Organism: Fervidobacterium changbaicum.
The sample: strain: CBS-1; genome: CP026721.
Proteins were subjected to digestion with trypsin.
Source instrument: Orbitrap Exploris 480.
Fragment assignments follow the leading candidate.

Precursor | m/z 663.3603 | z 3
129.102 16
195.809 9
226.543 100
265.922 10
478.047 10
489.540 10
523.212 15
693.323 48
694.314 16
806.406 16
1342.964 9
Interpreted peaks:
ion	m/z
y4	523.21
y6 +GL	693.32
y7 +I	806.41
Peptide: LKLGNELEVSVIGLGC(cam)MR (60%); another sequence or form (40%)